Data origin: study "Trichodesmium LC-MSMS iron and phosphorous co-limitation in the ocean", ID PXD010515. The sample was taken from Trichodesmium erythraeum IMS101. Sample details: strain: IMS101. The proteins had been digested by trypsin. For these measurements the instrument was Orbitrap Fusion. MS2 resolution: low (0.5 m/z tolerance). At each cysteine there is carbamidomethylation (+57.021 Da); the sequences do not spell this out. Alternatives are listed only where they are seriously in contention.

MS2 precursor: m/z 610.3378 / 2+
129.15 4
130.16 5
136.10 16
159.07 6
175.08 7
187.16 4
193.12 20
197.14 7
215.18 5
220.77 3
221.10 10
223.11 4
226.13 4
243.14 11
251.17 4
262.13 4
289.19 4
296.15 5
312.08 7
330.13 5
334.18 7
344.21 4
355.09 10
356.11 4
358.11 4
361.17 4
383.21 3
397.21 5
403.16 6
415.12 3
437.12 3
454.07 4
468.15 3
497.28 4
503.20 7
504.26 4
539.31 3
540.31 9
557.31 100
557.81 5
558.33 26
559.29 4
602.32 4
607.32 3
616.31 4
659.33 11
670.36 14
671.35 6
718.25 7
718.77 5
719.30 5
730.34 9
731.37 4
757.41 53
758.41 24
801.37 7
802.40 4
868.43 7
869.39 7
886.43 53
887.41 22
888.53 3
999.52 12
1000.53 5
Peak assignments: 175.08 y1 +R | 262.13 y2 +S | 361.17 y3 +V | 557.31 y5 +PV | 670.36 y6 +I | 757.41 y7 +S | 886.43 y8 +E | 999.52 y9 +I | 221.10 b2 +GY | 334.18 b3 +I | 344.21 y3-NH3 | 539.31 y5-H2O | 540.31 y5-NH3 | 868.43 y8-H2O | 193.12 a2 | 136.10 Y immonium | 671.35 y6 13C | 758.41 y7 13C | 887.41 y8 13C | 1000.53 y9 13C
Plausible peptides:
  GYIESIPVVSR (prob. 0.99)
Mass error: +0.2 ppm
Bonds covered: 8 of 10
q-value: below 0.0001
Organism: Trichodesmium erythraeum
Measured neutral mass: 1218.661 Da
Residues the ladder does not order: G1-Y2, P7-V8